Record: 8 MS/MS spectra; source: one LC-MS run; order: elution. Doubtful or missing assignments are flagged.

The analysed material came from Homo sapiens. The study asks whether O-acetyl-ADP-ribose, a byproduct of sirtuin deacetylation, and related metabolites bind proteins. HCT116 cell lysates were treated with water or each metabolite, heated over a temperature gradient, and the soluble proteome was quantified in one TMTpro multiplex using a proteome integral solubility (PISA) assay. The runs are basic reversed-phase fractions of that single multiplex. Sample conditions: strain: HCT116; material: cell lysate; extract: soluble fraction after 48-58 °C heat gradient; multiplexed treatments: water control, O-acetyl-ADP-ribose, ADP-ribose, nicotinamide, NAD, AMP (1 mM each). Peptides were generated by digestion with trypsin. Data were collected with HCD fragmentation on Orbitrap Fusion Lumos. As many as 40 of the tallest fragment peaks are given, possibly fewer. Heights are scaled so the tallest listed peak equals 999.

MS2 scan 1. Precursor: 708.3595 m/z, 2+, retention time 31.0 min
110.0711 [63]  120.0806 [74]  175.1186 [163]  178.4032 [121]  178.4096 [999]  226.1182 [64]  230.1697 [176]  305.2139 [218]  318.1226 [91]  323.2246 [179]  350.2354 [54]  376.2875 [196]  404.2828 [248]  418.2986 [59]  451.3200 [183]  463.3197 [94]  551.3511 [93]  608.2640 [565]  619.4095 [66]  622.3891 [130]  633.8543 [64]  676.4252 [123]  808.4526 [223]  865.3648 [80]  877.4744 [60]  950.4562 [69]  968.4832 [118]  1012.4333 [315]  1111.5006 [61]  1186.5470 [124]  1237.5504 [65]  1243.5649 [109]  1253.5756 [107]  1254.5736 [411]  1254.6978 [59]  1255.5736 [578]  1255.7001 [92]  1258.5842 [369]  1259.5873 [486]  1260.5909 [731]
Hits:
1) [TMTpro]-VFAADC[Carbamidomethyl]LC[Carbamidomethyl]R 0.99
Ions assigned:
110.0711 [63][unassigned]  120.0806 [74][imm. F]  175.1186 [163][y1]  178.4032 [121][unassigned]  178.4096 [999][unassigned]  226.1182 [64][unassigned]  230.1697 [176][unassigned]  305.2139 [218][cleaved tag]  318.1226 [91][y2-17]  323.2246 [179][unassigned]  350.2354 [54][unassigned]  376.2875 [196][a1]  404.2828 [248][b1]  418.2986 [59][unassigned]  451.3200 [183][unassigned]  463.3197 [94][unassigned]  551.3511 [93][b2]  608.2640 [565][y4]  619.4095 [66][unassigned]  622.3891 [130][b3]  633.8543 [64][unassigned]  676.4252 [123][unassigned]  808.4526 [223][b5]  865.3648 [80][y7]  877.4744 [60][unassigned]  950.4562 [69][unassigned]  968.4832 [118][b6]  1012.4333 [315][y8]  1111.5006 [61][unassigned]  1186.5470 [124][unassigned]  1237.5504 [65][unassigned]  1243.5649 [109][unassigned]  1253.5756 [107][unassigned]  1254.5736 [411][unassigned]  1254.6978 [59][unassigned]  1255.5736 [578][unassigned]  1255.7001 [92][unassigned]  1258.5842 [369][unassigned]  1259.5873 [486][unassigned]  1260.5909 [731][unassigned]

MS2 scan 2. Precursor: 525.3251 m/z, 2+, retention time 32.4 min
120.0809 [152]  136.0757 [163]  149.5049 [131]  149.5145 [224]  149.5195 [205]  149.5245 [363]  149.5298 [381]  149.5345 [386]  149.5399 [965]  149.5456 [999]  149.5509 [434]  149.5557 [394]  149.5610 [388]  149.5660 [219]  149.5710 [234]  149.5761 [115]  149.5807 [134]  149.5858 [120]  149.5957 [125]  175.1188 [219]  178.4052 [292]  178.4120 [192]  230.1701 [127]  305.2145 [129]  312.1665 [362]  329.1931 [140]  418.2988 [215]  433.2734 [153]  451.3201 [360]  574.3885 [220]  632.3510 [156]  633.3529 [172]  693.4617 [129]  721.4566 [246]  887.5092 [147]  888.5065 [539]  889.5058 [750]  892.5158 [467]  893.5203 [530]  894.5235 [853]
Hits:
1) [TMTpro]-IVGFPGR 0.45
2) [TMTpro]-LVGFPGR 0.45
I/L variants: identical fragment masses.
Ions assigned, assuming the first:
120.0809 [152][imm. F]  136.0757 [163][unassigned]  149.5049 [131][unassigned]  149.5145 [224][unassigned]  149.5195 [205][unassigned]  149.5245 [363][unassigned]  149.5298 [381][unassigned]  149.5345 [386][unassigned]  149.5399 [965][unassigned]  149.5456 [999][unassigned]  149.5509 [434][unassigned]  149.5557 [394][unassigned]  149.5610 [388][unassigned]  149.5660 [219][unassigned]  149.5710 [234][unassigned]  149.5761 [115][unassigned]  149.5807 [134][unassigned]  149.5858 [120][unassigned]  149.5957 [125][unassigned]  175.1188 [219][y1]  178.4052 [292][unassigned]  178.4120 [192][unassigned]  230.1701 [127][unassigned]  305.2145 [129][cleaved tag]  312.1665 [362][y3-17]  329.1931 [140][y3]  418.2988 [215][b1]  433.2734 [153][unassigned]  451.3201 [360][unassigned]  574.3885 [220][b3]  632.3510 [156][y6]  633.3529 [172][unassigned]  693.4617 [129][a4]  721.4566 [246][b4]  887.5092 [147][unassigned]  888.5065 [539][unassigned]  889.5058 [750][unassigned]  892.5158 [467][unassigned]  893.5203 [530][unassigned]  894.5235 [853][unassigned]

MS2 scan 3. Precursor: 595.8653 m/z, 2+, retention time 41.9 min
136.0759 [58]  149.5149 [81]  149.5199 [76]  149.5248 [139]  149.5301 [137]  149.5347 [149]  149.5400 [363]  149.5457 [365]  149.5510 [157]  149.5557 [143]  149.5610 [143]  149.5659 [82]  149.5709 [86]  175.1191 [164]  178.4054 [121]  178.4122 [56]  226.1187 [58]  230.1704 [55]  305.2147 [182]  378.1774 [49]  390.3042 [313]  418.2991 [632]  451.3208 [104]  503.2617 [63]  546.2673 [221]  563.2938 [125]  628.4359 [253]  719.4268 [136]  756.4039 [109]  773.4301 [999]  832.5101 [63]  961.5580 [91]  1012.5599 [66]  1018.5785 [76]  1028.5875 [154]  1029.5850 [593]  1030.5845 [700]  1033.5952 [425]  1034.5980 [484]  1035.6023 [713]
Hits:
1) [TMTpro]-IPLPAGYR 0.85
Ions assigned:
136.0759 [58][imm. Y]  149.5149 [81][unassigned]  149.5199 [76][unassigned]  149.5248 [139][unassigned]  149.5301 [137][unassigned]  149.5347 [149][unassigned]  149.5400 [363][unassigned]  149.5457 [365][unassigned]  149.5510 [157][unassigned]  149.5557 [143][unassigned]  149.5610 [143][unassigned]  149.5659 [82][unassigned]  149.5709 [86][unassigned]  175.1191 [164][y1]  178.4054 [121][unassigned]  178.4122 [56][unassigned]  226.1187 [58][internal PAG]  230.1704 [55][unassigned]  305.2147 [182][cleaved tag]  378.1774 [49][y3-17]  390.3042 [313][a1]  418.2991 [632][b1]  451.3208 [104][unassigned]  503.2617 [63][unassigned]  546.2673 [221][y5-17]  563.2938 [125][y5]  628.4359 [253][b3]  719.4268 [136][unassigned]  756.4039 [109][y7-17]  773.4301 [999][y7]  832.5101 [63][unassigned]  961.5580 [91][unassigned]  1012.5599 [66][unassigned]  1018.5785 [76][unassigned]  1028.5875 [154][unassigned]  1029.5850 [593][unassigned]  1030.5845 [700][unassigned]  1033.5952 [425][unassigned]  1034.5980 [484][unassigned]  1035.6023 [713][unassigned]

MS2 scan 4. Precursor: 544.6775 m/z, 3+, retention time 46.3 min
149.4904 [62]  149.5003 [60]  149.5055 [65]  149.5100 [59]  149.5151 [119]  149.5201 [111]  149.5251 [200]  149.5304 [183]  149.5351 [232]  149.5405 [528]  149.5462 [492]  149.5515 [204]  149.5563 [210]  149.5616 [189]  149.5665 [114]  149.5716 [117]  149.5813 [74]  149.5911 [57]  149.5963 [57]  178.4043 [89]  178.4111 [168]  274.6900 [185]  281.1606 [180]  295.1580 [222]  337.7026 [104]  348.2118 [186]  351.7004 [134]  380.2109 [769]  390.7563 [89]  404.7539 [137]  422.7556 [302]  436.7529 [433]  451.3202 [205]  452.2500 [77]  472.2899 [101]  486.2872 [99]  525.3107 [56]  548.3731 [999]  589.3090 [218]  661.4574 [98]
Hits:
1) [TMTpro]-M[Oxidation]HLGLVIPK[TMTpro] 0.99
Ions assigned:
149.4904 [62][unassigned]  149.5003 [60][unassigned]  149.5055 [65][unassigned]  149.5100 [59][unassigned]  149.5151 [119][unassigned]  149.5201 [111][unassigned]  149.5251 [200][unassigned]  149.5304 [183][unassigned]  149.5351 [232][unassigned]  149.5405 [528][unassigned]  149.5462 [492][unassigned]  149.5515 [204][unassigned]  149.5563 [210][unassigned]  149.5616 [189][unassigned]  149.5665 [114][unassigned]  149.5716 [117][unassigned]  149.5813 [74][unassigned]  149.5911 [57][unassigned]  149.5963 [57][unassigned]  178.4043 [89][unassigned]  178.4111 [168][unassigned]  274.6900 [185][y2(2+)]  281.1606 [180][unassigned]  295.1580 [222][b2(2+)]  337.7026 [104][unassigned]  348.2118 [186][unassigned]  351.7004 [134][b3(2+)]  380.2109 [769][b4(2+)]  390.7563 [89][unassigned]  404.7539 [137][unassigned]  422.7556 [302][unassigned]  436.7529 [433][b5(2+)]  451.3202 [205][y1]  452.2500 [77][b1]  472.2899 [101][unassigned]  486.2872 [99][b6(2+)]  525.3107 [56][b2-64]  548.3731 [999][y2]  589.3090 [218][b2]  661.4574 [98][y3]

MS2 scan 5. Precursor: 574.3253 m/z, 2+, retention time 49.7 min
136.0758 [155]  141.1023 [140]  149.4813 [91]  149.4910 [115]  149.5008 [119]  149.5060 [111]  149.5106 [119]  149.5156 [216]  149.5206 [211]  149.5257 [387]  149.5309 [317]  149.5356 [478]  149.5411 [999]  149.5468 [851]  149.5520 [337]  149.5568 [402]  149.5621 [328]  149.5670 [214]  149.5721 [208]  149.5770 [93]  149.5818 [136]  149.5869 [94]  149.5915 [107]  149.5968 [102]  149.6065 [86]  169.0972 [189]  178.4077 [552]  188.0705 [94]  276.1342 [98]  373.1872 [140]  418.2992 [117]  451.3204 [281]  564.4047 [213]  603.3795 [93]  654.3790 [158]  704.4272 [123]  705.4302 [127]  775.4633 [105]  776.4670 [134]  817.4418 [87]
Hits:
1) [TMTpro]-LANTAPAW 0.90
Ions assigned:
136.0758 [155][unassigned]  141.1023 [140][unassigned]  149.4813 [91][unassigned]  149.4910 [115][unassigned]  149.5008 [119][unassigned]  149.5060 [111][unassigned]  149.5106 [119][unassigned]  149.5156 [216][unassigned]  149.5206 [211][unassigned]  149.5257 [387][unassigned]  149.5309 [317][unassigned]  149.5356 [478][unassigned]  149.5411 [999][unassigned]  149.5468 [851][unassigned]  149.5520 [337][unassigned]  149.5568 [402][unassigned]  149.5621 [328][unassigned]  149.5670 [214][unassigned]  149.5721 [208][unassigned]  149.5770 [93][unassigned]  149.5818 [136][unassigned]  149.5869 [94][unassigned]  149.5915 [107][unassigned]  149.5968 [102][unassigned]  149.6065 [86][unassigned]  169.0972 [189][unassigned]  178.4077 [552][unassigned]  188.0705 [94][unassigned]  276.1342 [98][y2]  373.1872 [140][y3]  418.2992 [117][b1]  451.3204 [281][unassigned]  564.4047 [213][unassigned]  603.3795 [93][b3]  654.3790 [158][unassigned]  704.4272 [123][b4]  705.4302 [127][unassigned]  775.4633 [105][b5]  776.4670 [134][unassigned]  817.4418 [87][unassigned]

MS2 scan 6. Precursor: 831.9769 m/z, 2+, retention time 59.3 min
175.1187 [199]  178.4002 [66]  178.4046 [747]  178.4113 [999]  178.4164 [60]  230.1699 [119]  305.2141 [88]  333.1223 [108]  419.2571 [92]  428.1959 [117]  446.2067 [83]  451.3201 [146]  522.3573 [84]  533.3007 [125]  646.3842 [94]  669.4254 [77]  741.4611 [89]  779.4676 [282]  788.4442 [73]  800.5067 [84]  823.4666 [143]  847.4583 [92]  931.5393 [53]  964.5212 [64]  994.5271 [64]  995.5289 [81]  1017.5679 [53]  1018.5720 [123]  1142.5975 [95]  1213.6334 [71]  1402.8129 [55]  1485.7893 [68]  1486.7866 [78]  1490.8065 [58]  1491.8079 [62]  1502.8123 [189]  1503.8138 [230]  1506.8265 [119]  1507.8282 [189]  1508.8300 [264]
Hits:
1) [TMTpro]-NNISNFFAK[TMTpro] 0.99
Ions assigned:
175.1187 [199][unassigned]  178.4002 [66][unassigned]  178.4046 [747][unassigned]  178.4113 [999][unassigned]  178.4164 [60][unassigned]  230.1699 [119][unassigned]  305.2141 [88][cleaved tag]  333.1223 [108][unassigned]  419.2571 [92][b1]  428.1959 [117][unassigned]  446.2067 [83][unassigned]  451.3201 [146][y1]  522.3573 [84][y2]  533.3007 [125][b2]  646.3842 [94][b3]  669.4254 [77][y3]  741.4611 [89][unassigned]  779.4676 [282][unassigned]  788.4442 [73][unassigned]  800.5067 [84][unassigned]  823.4666 [143][parent-17(2+)]  847.4583 [92][b5]  931.5393 [53][unassigned]  964.5212 [64][unassigned]  994.5271 [64][b6]  995.5289 [81][unassigned]  1017.5679 [53][y6]  1018.5720 [123][unassigned]  1142.5975 [95][unassigned]  1213.6334 [71][unassigned]  1402.8129 [55][unassigned]  1485.7893 [68][unassigned]  1486.7866 [78][unassigned]  1490.8065 [58][unassigned]  1491.8079 [62][unassigned]  1502.8123 [189][unassigned]  1503.8138 [230][unassigned]  1506.8265 [119][unassigned]  1507.8282 [189][unassigned]  1508.8300 [264][unassigned]

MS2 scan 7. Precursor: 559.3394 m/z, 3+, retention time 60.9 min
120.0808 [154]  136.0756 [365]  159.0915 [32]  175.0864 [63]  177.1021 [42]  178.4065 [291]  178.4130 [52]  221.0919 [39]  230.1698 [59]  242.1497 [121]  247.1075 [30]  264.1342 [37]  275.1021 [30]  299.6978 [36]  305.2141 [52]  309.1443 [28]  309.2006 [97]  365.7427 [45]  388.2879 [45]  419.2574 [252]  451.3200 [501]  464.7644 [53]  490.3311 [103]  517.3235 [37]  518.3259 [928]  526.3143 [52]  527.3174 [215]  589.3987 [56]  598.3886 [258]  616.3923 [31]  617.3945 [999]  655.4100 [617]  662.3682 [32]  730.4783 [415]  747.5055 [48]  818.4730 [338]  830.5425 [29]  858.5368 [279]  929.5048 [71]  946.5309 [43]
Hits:
1) [TMTpro]-NVVLQYGFK[TMTpro] 0.99
Ions assigned:
120.0808 [154][imm. F]  136.0756 [365][imm. Y]  159.0915 [32][unassigned]  175.0864 [63][unassigned]  177.1021 [42][unassigned]  178.4065 [291][unassigned]  178.4130 [52][unassigned]  221.0919 [39][internal YG]  230.1698 [59][unassigned]  242.1497 [121][internal LQ]  247.1075 [30][unassigned]  264.1342 [37][unassigned]  275.1021 [30][unassigned]  299.6978 [36][y2(2+)]  305.2141 [52][cleaved tag]  309.1443 [28][unassigned]  309.2006 [97][unassigned]  365.7427 [45][unassigned]  388.2879 [45][unassigned]  419.2574 [252][b1]  451.3200 [501][y1]  464.7644 [53][unassigned]  490.3311 [103][a2]  517.3235 [37][unassigned]  518.3259 [928][b2]  526.3143 [52][unassigned]  527.3174 [215][unassigned]  589.3987 [56][a3]  598.3886 [258][y2]  616.3923 [31][unassigned]  617.3945 [999][b3]  655.4100 [617][y3]  662.3682 [32][unassigned]  730.4783 [415][b4]  747.5055 [48][unassigned]  818.4730 [338][y4]  830.5425 [29][a5]  858.5368 [279][b5]  929.5048 [71][y5-17]  946.5309 [43][y5]

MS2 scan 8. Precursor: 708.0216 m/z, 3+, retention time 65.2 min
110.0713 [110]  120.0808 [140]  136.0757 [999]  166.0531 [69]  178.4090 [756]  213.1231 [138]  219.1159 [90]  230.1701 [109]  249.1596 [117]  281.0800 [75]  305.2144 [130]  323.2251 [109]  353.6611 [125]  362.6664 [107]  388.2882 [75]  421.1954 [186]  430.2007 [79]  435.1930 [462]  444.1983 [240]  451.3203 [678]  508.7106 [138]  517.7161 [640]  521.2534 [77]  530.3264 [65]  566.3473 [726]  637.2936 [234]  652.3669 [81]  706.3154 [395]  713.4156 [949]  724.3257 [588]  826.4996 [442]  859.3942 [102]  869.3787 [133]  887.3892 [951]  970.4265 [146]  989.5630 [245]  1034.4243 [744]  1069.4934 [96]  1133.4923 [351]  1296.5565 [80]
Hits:
1) [TMTpro]-GC[Carbamidomethyl]DSYM[Oxidation]VYLFDK[TMTpro] 0.99
Ions assigned:
110.0713 [110][unassigned]  120.0808 [140][imm. F]  136.0757 [999][imm. Y]  166.0531 [69][unassigned]  178.4090 [756][unassigned]  213.1231 [138][unassigned]  219.1159 [90][unassigned]  230.1701 [109][unassigned]  249.1596 [117][unassigned]  281.0800 [75][unassigned]  305.2144 [130][cleaved tag]  323.2251 [109][unassigned]  353.6611 [125][unassigned]  362.6664 [107][unassigned]  388.2882 [75][unassigned]  421.1954 [186][unassigned]  430.2007 [79][unassigned]  435.1930 [462][unassigned]  444.1983 [240][unassigned]  451.3203 [678][y1]  508.7106 [138][unassigned]  517.7161 [640][unassigned]  521.2534 [77][unassigned]  530.3264 [65][unassigned]  566.3473 [726][y2]  637.2936 [234][b3]  652.3669 [81][unassigned]  706.3154 [395][b4-18]  713.4156 [949][y3]  724.3257 [588][b4]  826.4996 [442][y4]  859.3942 [102][a5]  869.3787 [133][b5-18]  887.3892 [951][b5]  970.4265 [146][b6-64]  989.5630 [245][y5]  1034.4243 [744][b6]  1069.4934 [96][b7-64]  1133.4923 [351][b7]  1296.5565 [80][b8]